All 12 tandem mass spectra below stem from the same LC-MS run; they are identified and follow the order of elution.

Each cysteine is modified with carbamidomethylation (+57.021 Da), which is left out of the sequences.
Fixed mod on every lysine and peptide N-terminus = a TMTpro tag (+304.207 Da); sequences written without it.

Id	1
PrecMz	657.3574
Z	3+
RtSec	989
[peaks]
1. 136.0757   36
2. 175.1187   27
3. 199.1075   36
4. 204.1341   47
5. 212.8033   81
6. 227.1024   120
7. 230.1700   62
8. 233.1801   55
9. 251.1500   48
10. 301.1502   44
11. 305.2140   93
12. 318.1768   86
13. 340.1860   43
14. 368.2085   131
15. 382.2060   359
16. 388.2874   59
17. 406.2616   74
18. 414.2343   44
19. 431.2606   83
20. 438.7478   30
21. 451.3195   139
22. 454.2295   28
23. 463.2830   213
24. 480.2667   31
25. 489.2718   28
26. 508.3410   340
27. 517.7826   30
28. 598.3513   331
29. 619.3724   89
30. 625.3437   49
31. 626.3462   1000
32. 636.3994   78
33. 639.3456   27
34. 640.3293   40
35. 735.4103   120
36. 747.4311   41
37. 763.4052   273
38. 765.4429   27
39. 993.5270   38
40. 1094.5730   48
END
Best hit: TGYHITGGNEQGK (near certain, 99%)
Peak identities: y1 451.32; y2 508.34; y3 636.40; y4 765.44; y7 993.53; y8 1094.57; b1 406.26; b2 463.28; b3 626.35; b4 763.41; b4++ 382.21; b5++ 438.75; b6++ 489.27; b7++ 517.78; y3-NH3 619.37; y4-H2O 747.43; b6-H2O++ 480.27; a3 598.35; a4 735.41; internal HI 251.15; immonium Y 136.08; whole tag 305.21

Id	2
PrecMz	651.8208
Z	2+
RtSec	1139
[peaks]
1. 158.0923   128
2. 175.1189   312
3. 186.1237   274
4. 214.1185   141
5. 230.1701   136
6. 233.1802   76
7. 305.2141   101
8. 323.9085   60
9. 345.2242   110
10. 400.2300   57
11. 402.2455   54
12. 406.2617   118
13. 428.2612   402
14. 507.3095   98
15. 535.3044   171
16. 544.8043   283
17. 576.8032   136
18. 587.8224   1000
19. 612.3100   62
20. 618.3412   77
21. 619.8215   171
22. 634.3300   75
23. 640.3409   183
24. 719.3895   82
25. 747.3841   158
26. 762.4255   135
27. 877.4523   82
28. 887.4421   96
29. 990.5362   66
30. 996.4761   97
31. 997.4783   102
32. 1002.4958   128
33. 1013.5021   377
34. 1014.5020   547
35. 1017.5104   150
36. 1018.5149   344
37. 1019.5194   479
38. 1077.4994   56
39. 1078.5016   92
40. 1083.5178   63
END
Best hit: TEM[Oxidation]EM[Oxidation]GLR (very likely, 90%)
Peak identities: y1 175.12; y3 345.22; b1 406.26; b2 535.30; y1-NH3 158.09; y4-CH4SO 428.26; b3-CH4SO 618.34; b4-CH4SO 747.38; a2 507.31; parent-CH4SO++ 619.82; whole tag 305.21

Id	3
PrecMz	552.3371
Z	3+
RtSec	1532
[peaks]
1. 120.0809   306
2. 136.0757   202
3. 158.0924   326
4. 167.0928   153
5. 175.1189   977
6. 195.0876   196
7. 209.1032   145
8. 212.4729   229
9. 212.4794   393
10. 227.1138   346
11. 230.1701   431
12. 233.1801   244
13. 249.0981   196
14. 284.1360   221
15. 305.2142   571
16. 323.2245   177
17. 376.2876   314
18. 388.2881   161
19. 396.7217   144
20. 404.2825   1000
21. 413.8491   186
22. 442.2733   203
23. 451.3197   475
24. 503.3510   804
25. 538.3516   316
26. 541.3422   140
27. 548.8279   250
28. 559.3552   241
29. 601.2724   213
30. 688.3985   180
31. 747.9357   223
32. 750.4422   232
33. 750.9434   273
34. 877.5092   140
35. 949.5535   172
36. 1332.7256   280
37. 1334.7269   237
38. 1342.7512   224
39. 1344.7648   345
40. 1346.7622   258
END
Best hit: KTEEVTALR (very likely, 90%)
Peak identities: y1 175.12; y5 559.36; y6 688.40; b4++ 548.83; y1-NH3 158.09; y4-H2O 442.27; y5-H2O 541.34; whole tag 305.21

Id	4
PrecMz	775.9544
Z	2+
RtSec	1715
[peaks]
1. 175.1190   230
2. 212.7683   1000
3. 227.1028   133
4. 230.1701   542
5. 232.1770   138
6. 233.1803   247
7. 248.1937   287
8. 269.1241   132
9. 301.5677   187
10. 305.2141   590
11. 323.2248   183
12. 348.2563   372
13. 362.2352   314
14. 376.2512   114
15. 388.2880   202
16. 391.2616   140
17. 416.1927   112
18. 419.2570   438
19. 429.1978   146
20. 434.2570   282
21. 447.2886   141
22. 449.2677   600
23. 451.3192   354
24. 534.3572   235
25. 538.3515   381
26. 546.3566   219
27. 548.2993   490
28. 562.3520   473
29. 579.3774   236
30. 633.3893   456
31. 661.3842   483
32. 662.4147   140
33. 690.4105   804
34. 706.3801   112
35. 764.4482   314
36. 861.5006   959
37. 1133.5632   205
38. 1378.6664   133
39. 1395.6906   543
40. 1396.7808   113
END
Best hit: GSLQPPESK (near certain, 99%)
Peak identities: y1 451.32; y2 538.35; y4 764.45; y5 861.50; b1 362.24; b2 449.27; b3 562.35; b4 690.41; a3 534.36; a4 662.41; whole tag 305.21

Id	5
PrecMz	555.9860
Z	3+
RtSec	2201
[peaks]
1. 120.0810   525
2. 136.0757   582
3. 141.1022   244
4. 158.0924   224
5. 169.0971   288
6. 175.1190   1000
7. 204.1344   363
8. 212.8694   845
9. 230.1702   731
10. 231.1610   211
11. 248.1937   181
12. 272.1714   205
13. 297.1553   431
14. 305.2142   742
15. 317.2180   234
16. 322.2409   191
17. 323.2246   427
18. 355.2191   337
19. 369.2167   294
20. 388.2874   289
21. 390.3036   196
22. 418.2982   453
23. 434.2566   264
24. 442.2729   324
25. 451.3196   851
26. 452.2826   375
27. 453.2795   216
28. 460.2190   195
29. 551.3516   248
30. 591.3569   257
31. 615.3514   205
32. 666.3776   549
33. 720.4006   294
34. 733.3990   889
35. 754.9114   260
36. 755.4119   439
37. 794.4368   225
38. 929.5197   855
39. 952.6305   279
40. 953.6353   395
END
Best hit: RFEPVPAQYVR (near certain, 99%)
Peak identities: y1 175.12; y6 733.40; y8 929.52; b1++ 231.16; b3++ 369.22; b8++ 615.35; y1-NH3 158.09; b2-NH3 591.36; b3-NH3 720.40; internal PAQ 297.16; internal PAQY 460.22; immonium F 120.08; immonium Y 136.08; whole tag 305.21

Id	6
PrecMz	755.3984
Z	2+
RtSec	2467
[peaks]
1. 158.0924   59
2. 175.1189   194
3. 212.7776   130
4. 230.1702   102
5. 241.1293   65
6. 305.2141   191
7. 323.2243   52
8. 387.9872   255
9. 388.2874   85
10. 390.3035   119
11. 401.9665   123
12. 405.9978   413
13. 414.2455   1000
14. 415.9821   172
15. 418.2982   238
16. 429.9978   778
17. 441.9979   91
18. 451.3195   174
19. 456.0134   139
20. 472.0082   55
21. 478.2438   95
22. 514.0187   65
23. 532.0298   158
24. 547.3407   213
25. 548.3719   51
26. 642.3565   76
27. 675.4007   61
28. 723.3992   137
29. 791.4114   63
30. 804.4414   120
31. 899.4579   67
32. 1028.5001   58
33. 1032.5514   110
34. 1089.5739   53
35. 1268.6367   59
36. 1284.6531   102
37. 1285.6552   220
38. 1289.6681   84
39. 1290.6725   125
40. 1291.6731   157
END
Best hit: LEQEIDGVM[Oxidation]R (near certain, 99%)
Peak identities: y1 175.12; y4 478.24; b1 418.30; b2 547.34; b3 675.40; b4 804.44; b6 1032.55; b7 1089.57; y1-NH3 158.09; y4-CH4SO 414.25; y6-CH4SO 642.36; y8-CH4SO 899.46; y9-CH4SO 1028.50; a1 390.30; parent-CH4SO++ 723.40; whole tag 305.21

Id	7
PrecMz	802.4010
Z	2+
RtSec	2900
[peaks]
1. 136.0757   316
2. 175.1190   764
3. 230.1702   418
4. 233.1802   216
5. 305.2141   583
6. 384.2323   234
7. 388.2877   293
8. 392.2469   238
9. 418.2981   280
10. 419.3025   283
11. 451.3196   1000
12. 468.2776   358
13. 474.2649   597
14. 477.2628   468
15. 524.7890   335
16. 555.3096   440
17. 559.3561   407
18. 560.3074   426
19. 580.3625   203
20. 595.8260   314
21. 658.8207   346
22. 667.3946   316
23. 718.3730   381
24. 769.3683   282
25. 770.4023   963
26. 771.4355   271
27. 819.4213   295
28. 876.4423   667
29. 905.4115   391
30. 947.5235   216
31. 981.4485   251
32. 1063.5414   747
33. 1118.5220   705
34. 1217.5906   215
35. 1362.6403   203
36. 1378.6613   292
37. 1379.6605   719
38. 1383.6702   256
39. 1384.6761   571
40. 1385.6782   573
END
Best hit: GDYEM[Oxidation]EIASLR (very likely, 90%)
Peak identities: y1 175.12; y5 559.36; b2 477.26; b4 769.37; y7-CH4SO 771.44; y9-CH4SO 1063.54; b6-CH4SO 981.45; parent-CH4SO++ 770.40; immonium Y 136.08; whole tag 305.21

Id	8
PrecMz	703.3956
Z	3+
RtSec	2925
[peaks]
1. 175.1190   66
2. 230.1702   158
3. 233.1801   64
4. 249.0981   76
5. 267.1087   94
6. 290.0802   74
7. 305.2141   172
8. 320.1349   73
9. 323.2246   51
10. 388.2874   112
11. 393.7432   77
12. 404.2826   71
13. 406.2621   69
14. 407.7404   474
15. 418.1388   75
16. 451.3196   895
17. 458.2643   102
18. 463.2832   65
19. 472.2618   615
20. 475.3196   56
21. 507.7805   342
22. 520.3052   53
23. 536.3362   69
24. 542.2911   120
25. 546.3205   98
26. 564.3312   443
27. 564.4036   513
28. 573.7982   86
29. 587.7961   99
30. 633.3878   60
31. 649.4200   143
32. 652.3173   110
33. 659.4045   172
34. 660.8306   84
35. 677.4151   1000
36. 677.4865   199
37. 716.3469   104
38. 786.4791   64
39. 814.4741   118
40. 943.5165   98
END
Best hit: TGTLHEACEQLLK (near certain, 99%)
Peak identities: y1 451.32; y2 564.40; y3 677.49; b1 406.26; b2 463.28; b3 564.33; b4 677.42; b5 814.47; b5++ 407.74; b6 943.52; b6++ 472.26; b7++ 507.78; b8++ 587.80; b9++ 652.32; b10++ 716.35; b3-H2O 546.32; b4-H2O 659.40; a3 536.34; a4 649.42; a5 786.48; internal HE-H2O 249.10; internal HE 267.11; internal CE 290.08; internal CEQ 418.14; whole tag 305.21

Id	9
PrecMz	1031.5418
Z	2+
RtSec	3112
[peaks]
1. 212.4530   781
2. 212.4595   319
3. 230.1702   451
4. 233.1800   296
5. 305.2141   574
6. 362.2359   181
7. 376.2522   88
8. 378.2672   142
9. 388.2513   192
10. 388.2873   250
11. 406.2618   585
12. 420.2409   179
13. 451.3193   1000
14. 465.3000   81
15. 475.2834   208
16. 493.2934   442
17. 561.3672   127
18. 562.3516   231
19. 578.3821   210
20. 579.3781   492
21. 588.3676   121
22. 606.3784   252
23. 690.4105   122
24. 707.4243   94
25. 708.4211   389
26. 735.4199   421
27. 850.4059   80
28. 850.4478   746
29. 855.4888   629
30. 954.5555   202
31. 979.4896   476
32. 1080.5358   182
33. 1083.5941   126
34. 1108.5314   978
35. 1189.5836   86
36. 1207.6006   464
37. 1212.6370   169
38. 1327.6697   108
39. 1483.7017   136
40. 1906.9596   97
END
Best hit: TSLEDEEVFEQK (near certain, 99%)
Peak identities: y1 451.32; y2 579.38; y3 708.42; y4 855.49; y5 954.56; y6 1083.59; y7 1212.64; y8 1327.67; b1 406.26; b2 493.29; b3 606.38; b4 735.42; b5 850.45; b6 979.49; b7 1108.53; b8 1207.60; b10 1483.70; y2-H2O 561.37; y2-NH3 562.35; y3-H2O 690.41; b2-H2O 475.28; b3-H2O 588.37; b8-H2O 1189.58; a1 378.27; a2 465.30; a3 578.38; a4 707.42; a7 1080.54; whole tag 305.21

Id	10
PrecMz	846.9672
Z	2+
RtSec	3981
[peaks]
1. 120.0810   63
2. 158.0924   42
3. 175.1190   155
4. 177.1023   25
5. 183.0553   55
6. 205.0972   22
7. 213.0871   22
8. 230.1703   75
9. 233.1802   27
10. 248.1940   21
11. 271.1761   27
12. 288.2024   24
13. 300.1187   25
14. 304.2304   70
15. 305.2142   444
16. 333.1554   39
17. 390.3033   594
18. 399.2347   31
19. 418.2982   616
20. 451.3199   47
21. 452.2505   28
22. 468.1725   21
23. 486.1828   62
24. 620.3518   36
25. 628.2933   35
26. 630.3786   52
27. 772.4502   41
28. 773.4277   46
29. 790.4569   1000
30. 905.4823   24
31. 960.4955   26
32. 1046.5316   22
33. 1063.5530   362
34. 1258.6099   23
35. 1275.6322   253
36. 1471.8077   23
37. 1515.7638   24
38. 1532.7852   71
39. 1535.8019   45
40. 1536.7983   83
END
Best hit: IPDSADGLGFQIR (near certain, 99%)
Peak identities: y1 175.12; y2 288.20; y5 620.35; y7 790.46; y8 905.48; y10 1063.55; y12 1275.63; b1 418.30; b3 630.38; b7 960.50; y1-NH3 158.09; y2-NH3 271.18; y3-NH3 399.23; y7-NH3 773.43; y10-NH3 1046.53; y12-NH3 1258.61; a1 390.30; internal GF-CO 177.10; internal GF 205.10; internal PD 213.09; internal PDS 300.12; internal GFQ 333.16; internal PDSAD 486.18; immonium F 120.08; whole tag 305.21

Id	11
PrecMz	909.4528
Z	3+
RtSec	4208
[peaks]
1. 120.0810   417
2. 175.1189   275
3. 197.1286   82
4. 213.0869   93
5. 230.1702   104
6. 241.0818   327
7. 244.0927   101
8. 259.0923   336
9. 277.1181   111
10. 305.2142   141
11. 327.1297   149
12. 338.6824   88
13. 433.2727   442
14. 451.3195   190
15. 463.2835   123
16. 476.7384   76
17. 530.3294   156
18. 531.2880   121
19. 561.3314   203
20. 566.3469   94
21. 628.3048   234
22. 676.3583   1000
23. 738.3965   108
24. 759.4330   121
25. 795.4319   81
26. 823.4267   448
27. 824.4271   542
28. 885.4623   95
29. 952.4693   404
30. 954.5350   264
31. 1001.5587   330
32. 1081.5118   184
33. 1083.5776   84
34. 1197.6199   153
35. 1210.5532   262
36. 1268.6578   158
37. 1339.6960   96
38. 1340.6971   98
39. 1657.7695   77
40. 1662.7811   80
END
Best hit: QQDFEEELAANEIM[Oxidation]LNNLER (very likely, 90%)
Peak identities: y1 175.12; y4 531.29; b1 433.27; b2 561.33; b3 676.36; b4 823.43; b5 952.47; b6 1081.51; b7 1210.55; y5-NH3 628.30; y8-CH4SO 954.54; y9-CH4SO 1083.58; y10-CH4SO 1197.62; y11-CH4SO 1268.66; y12-CH4SO 1339.70; a4 795.43; internal EE-H2O 241.08; internal QD 244.09; internal EE 259.09; internal FE 277.12; immonium F 120.08; whole tag 305.21; y12-CH4SO isotope 1340.70

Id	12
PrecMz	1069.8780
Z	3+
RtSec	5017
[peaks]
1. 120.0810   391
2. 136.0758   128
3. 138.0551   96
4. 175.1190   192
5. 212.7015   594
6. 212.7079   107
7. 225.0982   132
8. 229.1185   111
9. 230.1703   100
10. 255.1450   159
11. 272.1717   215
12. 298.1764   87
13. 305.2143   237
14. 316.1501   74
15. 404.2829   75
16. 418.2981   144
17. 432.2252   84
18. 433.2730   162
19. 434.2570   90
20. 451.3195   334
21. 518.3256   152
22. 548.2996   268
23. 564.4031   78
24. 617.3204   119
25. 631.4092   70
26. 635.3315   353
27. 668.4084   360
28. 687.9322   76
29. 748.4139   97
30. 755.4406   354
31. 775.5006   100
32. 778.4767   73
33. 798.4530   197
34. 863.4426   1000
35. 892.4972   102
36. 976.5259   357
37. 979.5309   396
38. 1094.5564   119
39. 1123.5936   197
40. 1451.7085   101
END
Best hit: QDSIDLFLGNYSVDELDSHSPLSVPR (near certain, 99%)
Peak identities: y1 175.12; y2 272.17; y6 668.41; y7 755.44; y8 892.50; y9 979.53; y10 1094.56; y13 1451.71; b1 433.27; b2 548.30; b3 635.33; b4 748.41; b5 863.44; b6 976.53; b7 1123.59; y2-NH3 255.15; b3-H2O 617.32; internal SH 225.10; internal ID 229.12; internal SPL 298.18; internal DSI 316.15; internal FLGN 432.23; immonium F 120.08; immonium Y 136.08; whole tag 305.21

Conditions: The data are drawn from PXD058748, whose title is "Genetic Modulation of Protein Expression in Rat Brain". The sample derives from Rattus norvegicus. Conditions of this sample: material: whole brain. Digest: trypsin. Tandem mass spectra were obtained on Orbitrap Fusion by means of HCD fragmentation.